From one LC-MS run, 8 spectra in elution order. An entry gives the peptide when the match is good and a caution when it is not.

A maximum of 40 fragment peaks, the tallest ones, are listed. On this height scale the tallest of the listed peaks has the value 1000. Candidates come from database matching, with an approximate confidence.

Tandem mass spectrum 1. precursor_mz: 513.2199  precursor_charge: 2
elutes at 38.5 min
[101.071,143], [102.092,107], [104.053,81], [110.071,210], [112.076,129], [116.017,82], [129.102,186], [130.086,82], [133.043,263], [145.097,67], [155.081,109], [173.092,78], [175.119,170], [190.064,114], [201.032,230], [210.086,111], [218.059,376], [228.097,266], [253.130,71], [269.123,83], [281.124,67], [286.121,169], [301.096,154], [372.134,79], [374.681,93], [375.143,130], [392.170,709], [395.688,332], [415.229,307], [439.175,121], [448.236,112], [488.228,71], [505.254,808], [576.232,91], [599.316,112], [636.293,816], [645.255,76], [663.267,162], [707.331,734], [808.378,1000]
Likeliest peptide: GC(+57.02)TAMIGC(+57.02)R
Confidence: secure
Next best: -
Cleavages seen: 6 of 8 | Precursor neutral mass: 1024.425 Da | Order not shown by the fragments: G1-C2, G7-C8
Peak labels: 104.053: Imm-M; 133.043: Imm-C(cam); 145.097: int. TA-CO; 155.081: int. TA-H2O; 173.092: int. TA; 175.119: y1; 190.064: a2; 218.059: b2; 253.130: y4++; 301.096: b3-H2O; 372.134: b4-H2O; 375.143: y3-NH3; 392.170: y3; 395.688: y7-H2O++; 488.228: y4-NH3; 505.254: y4; 636.293: y5; 707.331: y6; 808.378: y7

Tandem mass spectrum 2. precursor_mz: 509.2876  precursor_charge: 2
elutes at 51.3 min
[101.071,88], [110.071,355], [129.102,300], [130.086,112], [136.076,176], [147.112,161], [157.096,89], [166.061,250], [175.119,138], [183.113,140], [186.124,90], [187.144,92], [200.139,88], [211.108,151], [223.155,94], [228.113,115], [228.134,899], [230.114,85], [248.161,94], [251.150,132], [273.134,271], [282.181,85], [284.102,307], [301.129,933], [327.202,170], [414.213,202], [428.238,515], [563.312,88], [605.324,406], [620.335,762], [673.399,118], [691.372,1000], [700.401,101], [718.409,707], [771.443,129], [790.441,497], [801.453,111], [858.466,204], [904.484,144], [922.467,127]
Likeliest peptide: LNVAGSTLSR
Confidence: secure
Next best: -
Cleavages seen: 6 of 9 | Precursor neutral mass: 1016.561 Da | Order not shown by the fragments: S6-S9
Peak labels: 175.119: y1; 200.139: a2; 211.108: b2-NH3; 228.134: b2; 327.202: b3; 563.312: y5; 620.335: y6; 691.372: y7; 790.441: y8; 904.484: y9

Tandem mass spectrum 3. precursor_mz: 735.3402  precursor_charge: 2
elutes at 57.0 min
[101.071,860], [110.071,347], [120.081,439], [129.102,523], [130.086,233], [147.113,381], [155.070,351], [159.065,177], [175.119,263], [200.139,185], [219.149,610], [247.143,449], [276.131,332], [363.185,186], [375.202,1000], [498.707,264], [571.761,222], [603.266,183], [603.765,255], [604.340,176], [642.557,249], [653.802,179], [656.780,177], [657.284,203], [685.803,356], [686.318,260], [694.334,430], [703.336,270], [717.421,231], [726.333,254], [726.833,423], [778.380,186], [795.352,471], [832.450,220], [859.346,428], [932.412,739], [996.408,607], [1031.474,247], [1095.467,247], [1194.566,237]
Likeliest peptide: VFQVHSDFSM(+15.99)EK
Confidence: secure
Next best: -
Cleavages seen: 7 of 11 | Precursor neutral mass: 1468.666 Da | Order not shown by the fragments: S6-D7, F8-E11
Peak labels: 101.071: Imm-Q; 110.071: Imm-H; 120.081: Imm-F; 129.102: y1-H2O; 130.086: y1-NH3; 147.113: y1; 219.149: a2; 247.143: b2; 276.131: int. FQ; 375.202: b3; 498.707: y8++; 603.266: y10-H2O++; 603.765: y10-NH3++; 653.802: y11-CH4SO++; 657.284: y5; 685.803: y11++; 703.336: prec-CH4SO++; 726.333: prec-H2O++; 726.833: prec-NH3++; 795.352: y7-CH4SO; 859.346: y7; 932.412: y8-CH4SO; 996.408: y8; 1031.474: y9-CH4SO; 1095.467: y9

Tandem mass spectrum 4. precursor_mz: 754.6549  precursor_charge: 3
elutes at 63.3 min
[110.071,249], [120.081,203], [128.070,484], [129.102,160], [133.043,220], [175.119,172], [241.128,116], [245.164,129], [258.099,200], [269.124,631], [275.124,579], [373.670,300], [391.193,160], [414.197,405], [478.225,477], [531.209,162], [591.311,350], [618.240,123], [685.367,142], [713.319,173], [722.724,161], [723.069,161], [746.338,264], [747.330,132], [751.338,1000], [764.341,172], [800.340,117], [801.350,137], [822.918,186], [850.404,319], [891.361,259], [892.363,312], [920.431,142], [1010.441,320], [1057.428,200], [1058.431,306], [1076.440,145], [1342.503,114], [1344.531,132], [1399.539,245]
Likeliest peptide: HHPASFSVGN(+0.98)GC(+57.02)C(+57.02)VC(+57.02)LSSER
Confidence: secure
Next best: -
Cleavages seen: 11 of 19 | Precursor neutral mass: 2260.943 Da | Order not shown by the fragments: P3-S7, N10-C12, S18-E19
Peak labels: 110.071: Imm-H; 120.081: Imm-F; 133.043: Imm-C(cam); 175.119: y1; 275.124: b2; 373.670: b7-H2O++; 391.193: y3; 478.225: y4; 591.311: y5; 618.240: b12-NH3++; 746.338: b7-H2O; 751.338: y6; 764.341: b7; 850.404: y7; 920.431: b9; 1010.441: y8; 1342.503: y11; 1399.539: y12

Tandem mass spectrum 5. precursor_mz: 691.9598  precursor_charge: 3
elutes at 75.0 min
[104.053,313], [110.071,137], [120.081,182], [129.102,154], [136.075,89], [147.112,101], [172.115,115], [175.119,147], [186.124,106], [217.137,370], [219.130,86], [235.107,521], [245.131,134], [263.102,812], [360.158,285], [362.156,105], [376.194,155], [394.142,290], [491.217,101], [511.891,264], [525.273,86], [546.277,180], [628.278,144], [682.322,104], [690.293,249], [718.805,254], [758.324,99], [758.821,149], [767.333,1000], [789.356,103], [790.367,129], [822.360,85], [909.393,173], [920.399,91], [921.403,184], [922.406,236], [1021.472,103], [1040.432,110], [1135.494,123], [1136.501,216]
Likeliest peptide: DFMFPGPNQMSGHHDSNR
Confidence: secure
Next best: -
Cleavages seen: 12 of 17 | Precursor neutral mass: 2072.858 Da | Order not shown by the fragments: D1-F2, P7-Q9, G12-H13, S16-N17
Peak labels: 104.053: Imm-M; 110.071: Imm-H; 120.081: Imm-F; 175.119: y1; 235.107: a2; 263.102: b2; 376.194: y3; 394.142: b3; 491.217: y4; 628.278: y5; 690.293: y12++; 718.805: y13++; 758.324: y14-H2O++; 758.821: y14-NH3++; 767.333: y14++; 822.360: y7; 909.393: y8; 1040.432: y9

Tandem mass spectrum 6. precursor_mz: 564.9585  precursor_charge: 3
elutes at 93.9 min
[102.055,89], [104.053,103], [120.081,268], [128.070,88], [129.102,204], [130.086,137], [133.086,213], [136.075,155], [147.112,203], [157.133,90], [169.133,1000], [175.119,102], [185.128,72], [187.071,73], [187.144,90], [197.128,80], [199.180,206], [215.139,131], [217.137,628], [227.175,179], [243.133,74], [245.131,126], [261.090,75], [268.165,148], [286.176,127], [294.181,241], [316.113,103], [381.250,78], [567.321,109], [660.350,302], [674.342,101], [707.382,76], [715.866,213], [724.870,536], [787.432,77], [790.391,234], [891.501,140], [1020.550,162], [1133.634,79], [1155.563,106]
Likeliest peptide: LMEGELEALRQEFK
Confidence: secure
Next best: -
Cleavages seen: 9 of 13 | Precursor neutral mass: 1691.854 Da | Order not shown by the fragments: G4-E5, A8-L9, R10-E12
Peak labels: 102.055: Imm-E; 104.053: Imm-M; 120.081: Imm-F; 129.102: y1-H2O; 130.086: y1-NH3; 147.112: y1; 157.133: int. AL-CO; 185.128: int. AL; 187.071: int. EG; 215.139: int. EL-CO; 217.137: a2; 243.133: int. EL; 245.131: b2; 261.090: int. ME; 294.181: y2; 316.113: int. EGE; 567.321: y9++; 660.350: y11++; 707.382: y5; 715.866: y12-H2O++; 724.870: y12++; 790.391: y13++; 891.501: y7; 1020.550: y8; 1133.634: y9

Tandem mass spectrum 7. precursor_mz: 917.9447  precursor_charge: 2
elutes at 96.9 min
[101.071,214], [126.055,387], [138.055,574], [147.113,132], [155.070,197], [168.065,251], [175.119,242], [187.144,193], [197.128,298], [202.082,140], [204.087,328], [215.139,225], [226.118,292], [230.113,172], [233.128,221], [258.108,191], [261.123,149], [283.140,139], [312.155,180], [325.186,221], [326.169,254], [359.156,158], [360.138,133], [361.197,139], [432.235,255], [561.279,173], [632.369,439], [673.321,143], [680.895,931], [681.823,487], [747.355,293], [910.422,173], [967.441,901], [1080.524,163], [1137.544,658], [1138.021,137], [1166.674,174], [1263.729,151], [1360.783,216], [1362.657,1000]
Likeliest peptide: ITQEPQGLGYWEAWR at M+1
Confidence: uncertain
Next best: ITQ(+0.98)EPQGLGYWEAWR (uncertain)
The extra dalton could be deamidation or an isotope peak.
Precursor neutral mass: 1833.875 Da (M+1 peak)
Peak labels (first sequence): 101.071: Imm-Q; 175.119: y1; 187.144: a2; 197.128: b2-H2O; 215.139: b2; 226.118: int. PQ; 230.113: int. TQ; 258.108: int. QE; 283.140: int. PQG; 325.186: b3-H2O; 326.169: b3-NH3; 359.156: int. TQE; 361.197: y2; 432.235: y3; 561.279: y4; 673.321: y11-NH3++; 747.355: y5; 910.422: y6; 967.441: y7; 1080.524: y8; 1137.544: y9; 1362.657: y11

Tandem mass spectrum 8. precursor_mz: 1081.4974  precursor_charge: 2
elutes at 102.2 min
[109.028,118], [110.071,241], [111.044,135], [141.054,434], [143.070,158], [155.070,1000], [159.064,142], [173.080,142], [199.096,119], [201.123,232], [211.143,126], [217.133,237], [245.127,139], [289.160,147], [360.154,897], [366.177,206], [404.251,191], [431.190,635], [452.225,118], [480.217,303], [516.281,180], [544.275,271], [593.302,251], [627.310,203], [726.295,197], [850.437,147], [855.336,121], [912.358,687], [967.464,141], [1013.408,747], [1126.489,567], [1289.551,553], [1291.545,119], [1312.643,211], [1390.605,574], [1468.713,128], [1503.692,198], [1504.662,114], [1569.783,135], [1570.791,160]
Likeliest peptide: EVPFDALTYLTGEC(+57.02)NYGGR
Confidence: secure
Next best: -
Cleavages seen: 10 of 18 | Precursor neutral mass: 2160.980 Da | Order not shown by the fragments: E1-A6, C14-N15, G17-R19
Peak labels: 201.123: a2; 289.160: y3; 360.154: int. PFD; 431.190: int. PFDA; 452.225: y4; 544.275: int. PFDAL; 726.295: y6; 855.336: y7; 912.358: y8; 1013.408: y9; 1126.489: y10; 1289.551: y11; 1390.605: y12; 1503.692: y13

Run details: The sample analysed here came from Homo sapiens. Sample details: material: ejaculated spermatozoa. Enzyme: trypsin. Fragmentation by HCD.